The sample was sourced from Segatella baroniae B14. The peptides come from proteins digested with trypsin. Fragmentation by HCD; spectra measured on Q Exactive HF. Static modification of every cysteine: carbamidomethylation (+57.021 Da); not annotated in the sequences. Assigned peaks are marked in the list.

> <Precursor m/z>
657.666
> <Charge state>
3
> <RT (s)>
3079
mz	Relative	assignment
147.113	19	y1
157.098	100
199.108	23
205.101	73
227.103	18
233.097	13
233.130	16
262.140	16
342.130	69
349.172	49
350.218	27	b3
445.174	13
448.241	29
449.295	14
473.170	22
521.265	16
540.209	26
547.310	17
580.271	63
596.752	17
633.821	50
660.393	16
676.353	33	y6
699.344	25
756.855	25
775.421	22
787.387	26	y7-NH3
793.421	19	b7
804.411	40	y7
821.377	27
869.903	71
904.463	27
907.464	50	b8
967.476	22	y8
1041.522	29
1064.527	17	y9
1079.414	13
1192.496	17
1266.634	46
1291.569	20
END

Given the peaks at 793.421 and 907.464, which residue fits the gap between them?
The observed gap, 114.043, agrees with the residue mass of asparagine (N), 114.043.

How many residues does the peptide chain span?
Peptide length = 17 residues.

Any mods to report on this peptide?
No, nothing to report.

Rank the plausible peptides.
* VLHVTQDNPYQTDLEAK: 0.99

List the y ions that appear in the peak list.
y1, y6, y7, y8 and y9.

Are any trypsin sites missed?
None were missed.